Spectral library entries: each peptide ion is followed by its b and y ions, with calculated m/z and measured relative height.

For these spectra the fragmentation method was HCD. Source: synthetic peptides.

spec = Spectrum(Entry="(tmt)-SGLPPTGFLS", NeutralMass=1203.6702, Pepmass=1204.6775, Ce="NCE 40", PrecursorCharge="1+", mz_values=[839.482, 782.461, 718.377, 621.324, 584.361, 487.308, 374.224, 317.202, 219.134], intensity_values=[20, 10, 110, 50, 40, 440, 1000, 250, 30], annotation=["b7+", "b6+", "y7+", "y6+", "b4+", "b3+", "b2+", "b1+", "y2+"])

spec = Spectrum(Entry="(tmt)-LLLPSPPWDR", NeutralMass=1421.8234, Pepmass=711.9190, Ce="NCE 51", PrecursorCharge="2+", mz_values=[854.416, 757.363, 753.507, 670.331, 666.475, 573.278, 569.422, 476.225, 456.338, 343.254, 290.146, 175.119], intensity_values=[40, 20, 50, 100, 10, 70, 380, 20, 640, 1000, 50, 560], annotation=["y7+", "y6+", "b5+", "y5+", "b4+", "y4+", "b3+", "y3+", "b2+", "b1+", "y2+", "y1+"])

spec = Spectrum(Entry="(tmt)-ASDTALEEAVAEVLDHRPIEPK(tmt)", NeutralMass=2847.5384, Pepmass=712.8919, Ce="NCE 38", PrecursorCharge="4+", mz_values=[1216.626, 1117.557, 1105.668, 1046.520, 1031.062, 966.541, 917.478, 902.020, 866.501, 816.967, 812.508, 788.435, 781.449, 716.927, 675.351, 667.393, 610.851, 604.314, 602.371, 578.003, 553.338, 544.981, 521.302, 503.266, 484.808, 478.287, 473.328, 445.264, 376.276, 301.207, 237.168], intensity_values=[20, 130, 20, 110, 30, 60, 210, 110, 200, 500, 140, 390, 240, 200, 630, 160, 80, 140, 30, 20, 1000, 40, 20, 100, 30, 20, 230, 20, 40, 10, 10], annotation=["b10+", "b9+", "y7+", "b8+", "y16++", "y15++", "b7+", "y14++", "y13++", "y12++", "y5+", "b6+", "y11++", "y10++", "b5+", "y9++", "y8++", "b4+", "y3+", "y13+++", "y7++", "y12+++", "y11+++", "b3+", "y6++", "y10+++", "y2+", "y9+++", "y1+", "b1+", "y2++"])

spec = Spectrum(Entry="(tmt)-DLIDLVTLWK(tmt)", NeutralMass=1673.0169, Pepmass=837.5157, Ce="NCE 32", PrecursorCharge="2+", mz_values=[1329.834, 1298.756, 1216.750, 1112.676, 1103.666, 999.592, 988.639, 898.545, 875.555, 799.476, 776.487, 686.392, 675.439, 571.365, 562.355, 458.281, 376.276, 345.197], intensity_values=[130, 110, 250, 190, 430, 290, 630, 640, 380, 520, 700, 1000, 310, 490, 700, 430, 510, 370], annotation=["y9+", "b9+", "y8+", "b8+", "y7+", "b7+", "y6+", "b6+", "y5+", "b5+", "y4+", "b4+", "y3+", "b3+", "y2+", "b2+", "y1+", "b1+"])

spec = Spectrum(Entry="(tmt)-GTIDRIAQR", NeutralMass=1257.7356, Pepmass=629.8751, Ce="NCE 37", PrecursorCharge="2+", mz_values=[1084.631, 956.573, 885.536, 772.451, 643.400, 616.350, 542.819, 501.323, 487.299, 486.783, 478.790, 388.239, 374.215, 322.204, 303.178, 287.192, 175.119], intensity_values=[660, 110, 60, 70, 520, 1000, 280, 160, 440, 100, 70, 170, 80, 120, 120, 70, 1000], annotation=["b8+", "b7+", "b6+", "b5+", "y5+", "b4+", "b8++", "b3+", "y4+", "y8++", "b7++", "b2+", "y3+", "y5++", "y2+", "b1+", "y1+"])

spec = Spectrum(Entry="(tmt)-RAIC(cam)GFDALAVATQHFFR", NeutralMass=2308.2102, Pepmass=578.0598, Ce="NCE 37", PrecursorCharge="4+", mz_values=[1304.698, 1233.661, 1120.577, 1076.564, 1049.540, 1005.526, 906.458, 835.421, 737.906, 734.373, 702.387, 652.853, 617.334, 606.315, 560.792, 525.274, 503.267, 469.256, 467.760, 453.733, 418.214, 322.187, 303.661, 175.119], intensity_values=[20, 10, 40, 40, 30, 80, 260, 210, 50, 150, 140, 930, 810, 280, 1000, 670, 30, 190, 20, 50, 60, 70, 90, 100], annotation=["b10+", "b9+", "b8+", "y9+", "b7+", "y8+", "y7+", "y6+", "b12++", "y5+", "b11++", "b10++", "b9++", "y4+", "b8++", "b7++", "y8++", "y3+", "b6++", "y7++", "y6++", "y2+", "y4++", "y1+"])

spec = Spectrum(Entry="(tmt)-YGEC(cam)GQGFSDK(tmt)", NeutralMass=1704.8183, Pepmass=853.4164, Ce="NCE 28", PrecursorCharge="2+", mz_values=[1330.557, 1313.599, 1128.498, 1127.535, 981.430, 967.505, 924.408, 910.483, 796.350, 782.425, 739.328, 725.403, 579.298, 578.335, 491.303, 450.255, 393.234, 376.276], intensity_values=[220, 70, 70, 120, 50, 100, 110, 40, 50, 190, 110, 50, 250, 140, 90, 60, 270, 1000], annotation=["b10+", "y10+", "b8+", "y8+", "b7+", "y7+", "b6+", "y6+", "b5+", "y5+", "b4+", "y4+", "b3+", "y3+", "y2+", "b2+", "b1+", "y1+"])

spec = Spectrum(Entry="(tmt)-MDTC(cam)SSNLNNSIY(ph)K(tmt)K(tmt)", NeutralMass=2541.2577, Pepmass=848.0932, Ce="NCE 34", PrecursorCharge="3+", mz_values=[1252.550, 1138.507, 1091.534, 1084.002, 1034.021, 1025.423, 983.497, 976.563, 911.380, 903.482, 859.966, 824.348, 816.450, 759.428, 737.316, 733.534, 702.886, 645.865, 588.843, 577.285, 545.327, 488.785, 476.238, 376.276, 367.270, 361.211], intensity_values=[100, 220, 80, 160, 290, 520, 80, 260, 250, 140, 70, 210, 910, 210, 280, 150, 280, 580, 680, 160, 250, 300, 1000, 790, 100, 390], annotation=["b9+", "b8+", "y14++", "b14++", "y13++", "b7+", "y12++", "y3+", "b6+", "y11++", "y10++", "b5+", "y9++", "y8++", "b4+", "y2+", "y7++", "y6++", "y5++", "b3+", "y4++", "y3++", "b2+", "y1+", "y2++", "b1+"])

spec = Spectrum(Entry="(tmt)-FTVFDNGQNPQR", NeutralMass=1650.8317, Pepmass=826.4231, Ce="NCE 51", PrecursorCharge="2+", mz_values=[1010.514, 953.493, 839.450, 813.396, 724.423, 699.353, 642.332, 577.355, 514.273, 478.286, 400.230, 377.239, 303.178, 175.119], intensity_values=[10, 20, 160, 80, 60, 30, 20, 340, 40, 850, 300, 1000, 50, 870], annotation=["b7+", "b6+", "b5+", "y7+", "b4+", "y6+", "y5+", "b3+", "y4+", "b2+", "y3+", "b1+", "y2+", "y1+"])

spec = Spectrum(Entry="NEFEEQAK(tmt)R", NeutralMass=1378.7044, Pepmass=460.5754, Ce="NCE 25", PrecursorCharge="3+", mz_values=[633.338, 568.817, 495.283, 430.761, 391.161, 366.240, 302.211, 266.692, 244.093, 175.119], intensity_values=[120, 1000, 470, 200, 20, 80, 50, 10, 110, 30], annotation=["y8++", "y7++", "y6++", "y5++", "b3+", "y4++", "y3++", "y2++", "b2+", "y1+"])

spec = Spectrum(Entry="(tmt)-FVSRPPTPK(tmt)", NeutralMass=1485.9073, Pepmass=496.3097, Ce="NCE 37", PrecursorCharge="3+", mz_values=[768.482, 719.440, 671.429, 574.376, 563.339, 555.845, 507.800, 506.311, 476.307, 473.328, 462.795, 457.276, 408.750, 384.744, 377.239, 376.276, 360.224, 336.218, 287.692, 237.168], intensity_values=[340, 60, 190, 130, 140, 160, 50, 70, 300, 1000, 20, 10, 10, 330, 220, 170, 310, 50, 10, 100], annotation=["y5+", "b4+", "y4+", "y3+", "b3+", "y8++", "b7++", "y7++", "b2+", "y2+", "y6++", "b6++", "b5++", "y5++", "b1+", "y1+", "b4++", "y4++", "y3++", "y2++"])

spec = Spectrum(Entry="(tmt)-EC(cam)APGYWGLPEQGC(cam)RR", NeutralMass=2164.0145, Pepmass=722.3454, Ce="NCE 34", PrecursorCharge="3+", mz_values=[1263.603, 1150.519, 1093.497, 995.959, 907.418, 903.912, 902.426, 823.896, 788.378, 744.355, 629.809, 590.281, 548.272, 536.769, 519.243, 491.251, 451.717, 403.190, 359.213, 338.669, 331.220, 274.640, 175.119], intensity_values=[130, 470, 80, 170, 870, 260, 310, 160, 490, 720, 200, 920, 70, 160, 330, 90, 1000, 50, 410, 830, 230, 70, 590], annotation=["b9+", "b8+", "b7+", "b15++", "b6+", "y15++", "y7+", "y14++", "y13++", "b5+", "y10++", "b3+", "y4+", "y9++", "b2+", "y3+", "y7++", "y6++", "b1+", "y5++", "y2+", "y4++", "y1+"])

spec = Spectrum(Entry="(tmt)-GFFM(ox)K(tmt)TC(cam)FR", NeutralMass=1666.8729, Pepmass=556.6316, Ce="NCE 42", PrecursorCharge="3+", mz_values=[940.524, 593.838, 583.266, 581.328, 543.315, 482.218, 470.765, 434.260, 322.187, 287.192, 175.119], intensity_values=[49, 33, 229, 574, 82, 410, 229, 1000, 279, 475, 918], annotation=["y5+", "b6++", "y4+", "b3+", "b5++", "y3+", "y5++", "b2+", "y2+", "b1+", "y1+"])

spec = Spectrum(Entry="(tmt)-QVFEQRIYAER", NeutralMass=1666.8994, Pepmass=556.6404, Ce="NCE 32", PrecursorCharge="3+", mz_values=[861.467, 747.401, 733.408, 682.880, 655.846, 651.346, 647.361, 606.312, 604.366, 565.830, 538.262, 509.288, 468.257, 457.297, 404.227, 375.199, 358.229, 304.162, 175.119, 120.081], intensity_values=[44, 706, 956, 206, 147, 250, 162, 29, 235, 59, 235, 147, 1000, 250, 29, 74, 147, 15, 368, 88], annotation=["b5+", "b10++", "b4+", "b9++", "y10++", "y5+", "b8++", "y9++", "b3+", "b7++", "y4+", "b6++", "y7++", "b2+", "y6++", "y3+", "b1+", "y2+", "y1+", "imm F"])